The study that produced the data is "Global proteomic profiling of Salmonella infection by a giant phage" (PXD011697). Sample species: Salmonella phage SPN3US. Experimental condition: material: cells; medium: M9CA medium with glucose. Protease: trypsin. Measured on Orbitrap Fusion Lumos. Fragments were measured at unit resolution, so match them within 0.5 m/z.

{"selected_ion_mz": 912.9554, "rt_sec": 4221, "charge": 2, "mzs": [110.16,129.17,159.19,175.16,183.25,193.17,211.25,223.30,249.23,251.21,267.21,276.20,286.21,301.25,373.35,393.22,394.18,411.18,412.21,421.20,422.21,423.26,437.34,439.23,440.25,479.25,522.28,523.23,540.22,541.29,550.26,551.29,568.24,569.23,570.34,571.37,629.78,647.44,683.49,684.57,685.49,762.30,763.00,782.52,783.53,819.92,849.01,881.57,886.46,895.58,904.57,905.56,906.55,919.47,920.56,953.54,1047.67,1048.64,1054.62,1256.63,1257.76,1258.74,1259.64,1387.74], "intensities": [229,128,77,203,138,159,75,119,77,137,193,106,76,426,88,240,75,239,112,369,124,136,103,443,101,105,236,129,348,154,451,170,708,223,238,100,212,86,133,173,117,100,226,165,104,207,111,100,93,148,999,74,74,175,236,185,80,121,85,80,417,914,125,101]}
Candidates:
#1 EGDHEPLQHVIFFTR: confident
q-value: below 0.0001
Residues whose order the peaks leave open: E1-G2, D3-H4, P6-L7
Peak assignments:
110.16	immonium H
159.19	a_2
175.16	y_1
276.20	y_2
411.18	a_4
421.20	b_4-H2O
422.21	b_4-H2O iso1
423.26	y_3
439.23	b_4
440.25	b_4 iso1
522.28	b_9^2
540.22	a_5
550.26	b_5-H2O
551.29	b_5-H2O iso1
568.24	b_5
569.23	b_5 iso1
570.34	y_4
571.37	y_4 iso1
683.49	y_5
782.52	y_6
783.53	y_6 iso1
819.92	y_13^2
906.55	b_8
919.47	y_7
1047.67	y_8
1257.76	y_10